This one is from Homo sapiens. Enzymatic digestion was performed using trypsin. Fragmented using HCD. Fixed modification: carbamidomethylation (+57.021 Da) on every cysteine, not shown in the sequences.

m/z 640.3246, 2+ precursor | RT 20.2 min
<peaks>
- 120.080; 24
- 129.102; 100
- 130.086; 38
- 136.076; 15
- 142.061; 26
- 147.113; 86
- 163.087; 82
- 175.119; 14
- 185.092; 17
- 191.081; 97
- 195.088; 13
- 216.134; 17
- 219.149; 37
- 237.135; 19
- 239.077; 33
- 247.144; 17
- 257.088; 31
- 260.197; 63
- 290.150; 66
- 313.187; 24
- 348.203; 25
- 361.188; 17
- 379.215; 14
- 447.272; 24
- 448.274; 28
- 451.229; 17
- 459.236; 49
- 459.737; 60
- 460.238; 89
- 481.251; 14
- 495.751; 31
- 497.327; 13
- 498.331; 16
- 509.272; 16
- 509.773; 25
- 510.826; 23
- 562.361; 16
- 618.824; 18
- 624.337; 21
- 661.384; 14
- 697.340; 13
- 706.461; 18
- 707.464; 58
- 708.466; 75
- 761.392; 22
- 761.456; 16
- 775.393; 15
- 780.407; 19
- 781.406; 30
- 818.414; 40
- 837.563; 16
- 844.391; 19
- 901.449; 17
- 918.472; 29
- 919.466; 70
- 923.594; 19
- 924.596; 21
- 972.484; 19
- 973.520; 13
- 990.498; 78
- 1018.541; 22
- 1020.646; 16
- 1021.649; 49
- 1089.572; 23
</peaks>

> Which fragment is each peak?
147.11 = y1, 624.34 = y5, 761.39 = y6, 818.41 = y7, 919.47 = y8, 460.24 = y8++, 990.50 = y9, 495.75 = y9++, 1089.57 = y10, 191.08 = b1, 290.15 = b2, 361.19 = b3, 129.10 = y1-H2O, 130.09 = y1-NH3, 901.45 = y8-H2O, 451.23 = y8-H2O++, 972.48 = y9-H2O, 163.09 = a1, 195.09 = internal-GH, 120.08 = immonium F, 136.08 = immonium Y

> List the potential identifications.
(carb)-FVATGHGKYEK - 0.99

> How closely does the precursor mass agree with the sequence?
By calculation the m/z is 640.3251, which means an error of -0.8 ppm.

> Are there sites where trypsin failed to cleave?
1 found, after K8.

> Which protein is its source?
Lymphocyte-specific protein 1 (LSP1, P33241), residues 320 to 330.

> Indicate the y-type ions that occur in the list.
y1, y5, y6, y7, y8, y9 and y10.